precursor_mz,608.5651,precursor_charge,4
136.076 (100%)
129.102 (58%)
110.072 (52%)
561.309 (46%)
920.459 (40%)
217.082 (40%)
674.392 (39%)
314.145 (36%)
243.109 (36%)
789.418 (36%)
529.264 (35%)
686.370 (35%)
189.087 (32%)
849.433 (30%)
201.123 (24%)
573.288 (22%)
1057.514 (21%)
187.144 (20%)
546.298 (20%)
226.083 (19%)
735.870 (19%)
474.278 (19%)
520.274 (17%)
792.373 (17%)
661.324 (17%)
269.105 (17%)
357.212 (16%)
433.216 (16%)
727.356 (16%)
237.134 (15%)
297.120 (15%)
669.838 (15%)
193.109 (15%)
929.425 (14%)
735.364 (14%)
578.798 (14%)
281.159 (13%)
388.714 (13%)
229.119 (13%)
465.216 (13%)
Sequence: SELKDLYINQAVHMDISGNRK (confidence 99%)
Monoisotopic mass: 2430.2325 Da
Precursor mass error: -0.5 ppm
Intensity explained: 82%
Bonds covered: 12 of 20
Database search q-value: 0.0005
Precursor neutral mass: 2430.231 Da
Explained peaks: 136.076 is imm. Y; 129.102 is y1-H2O; 110.072 is imm. H; 561.309 is y5; 920.459 is y8; 217.082 is b2; 674.392 is y6; 314.145 is internal NQA; 243.109 is internal NQ; 789.418 is y7; 529.264 is y9^2+; 686.370 is b6; 189.087 is a2; 849.433 is b7; 201.123 is internal IS; 573.288 is b5; 1057.514 is y9; 735.870 is y13^2+ iso1; 474.278 is y4; 520.274 is internal KDLY; 269.105 is internal HM; 357.212 is internal LKD; 237.134 is internal VH; 669.838 is y12-NH3^2+; 735.364 is y13^2+; 578.798 is y10^2+; 281.159 is y5^2+; 229.119 is internal DL

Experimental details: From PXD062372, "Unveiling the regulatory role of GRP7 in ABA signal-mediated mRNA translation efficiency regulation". Species of origin: Arabidopsis thaliana. Proteolysis was carried out with trypsin. Peptide fragmentation: HCD.